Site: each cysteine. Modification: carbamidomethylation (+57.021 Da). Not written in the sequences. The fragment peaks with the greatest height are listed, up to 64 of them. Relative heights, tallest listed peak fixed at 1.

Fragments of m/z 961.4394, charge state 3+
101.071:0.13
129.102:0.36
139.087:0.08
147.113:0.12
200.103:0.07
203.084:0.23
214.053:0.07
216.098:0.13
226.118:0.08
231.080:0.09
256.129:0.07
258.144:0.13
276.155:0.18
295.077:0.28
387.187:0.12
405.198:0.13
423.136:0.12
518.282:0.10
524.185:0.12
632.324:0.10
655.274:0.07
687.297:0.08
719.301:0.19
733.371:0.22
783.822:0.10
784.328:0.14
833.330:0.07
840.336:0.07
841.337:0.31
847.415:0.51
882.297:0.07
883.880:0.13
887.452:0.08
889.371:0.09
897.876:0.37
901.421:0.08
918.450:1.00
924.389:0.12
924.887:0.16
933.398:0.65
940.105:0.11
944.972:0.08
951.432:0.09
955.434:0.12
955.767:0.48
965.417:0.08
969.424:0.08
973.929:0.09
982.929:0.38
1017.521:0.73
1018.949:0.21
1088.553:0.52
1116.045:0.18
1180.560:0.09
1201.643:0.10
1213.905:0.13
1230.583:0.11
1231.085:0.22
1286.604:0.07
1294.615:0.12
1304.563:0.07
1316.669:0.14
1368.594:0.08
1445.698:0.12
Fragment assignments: 101.071 = imm(Q) | 129.102 = y1-H2O | 147.113 = y1 | 200.103 = internal AQ | 216.098 = internal NT | 231.080 = b2-CH4SO | 258.144 = y2-H2O | 276.155 = y2 | 295.077 = b2 | 387.187 = y3-H2O | 405.198 = y3 | 423.136 = b3 | 518.282 = y4 | 524.185 = b4 | 632.324 = y5 | 655.274 = b11^2 | 719.301 = b12^2 | 733.371 = y6 | 783.822 = b13^2 | 784.328 = b13^2 M+1 | 841.337 = b14^2 | 847.415 = y7 | 882.297 = b7 | 889.371 = b15-NH3^2 | 897.876 = b15^2 | 901.421 = y8-NH3 | 918.450 = y8 | 924.389 = b16-H2O^2 | 924.887 = b16-NH3^2 | 933.398 = b16^2 | 940.105 = precursor-CH4SO^3 | 955.434 = precursor-H2O^3 | 955.767 = precursor-NH3^3 | 973.929 = b17-H2O^2 | 982.929 = b17^2 | 1017.521 = y9 | 1088.553 = y10 | 1201.643 = y11 | 1230.583 = y22^2 | 1231.085 = y22^2 M+1 | 1294.615 = y23^2 | 1316.669 = y12 | 1368.594 = b24^2 | 1445.698 = y13
First choice: M[+15.9949]M[+15.9949]QTENDLDKAQEDLAVANTNLEEK - secure, 99%
PTMs: oxidation on M1 and oxidation on M2; Calculated monoisotopic mass: 2881.2957 Da; Error: +0.2 ppm; Measured neutral mass: 2881.296 Da; Stretches of unproven order: E5-D7, L8-A11

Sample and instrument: The sample material stems from Brugia malayi. Recorded for this sample: material: whole worms; time: adult male; treatment: PNGase F deglycosylation in 18O water; extract: total tryptic peptides (no enrichment). Protein cleavage by trypsin. Data were collected on Q Exactive.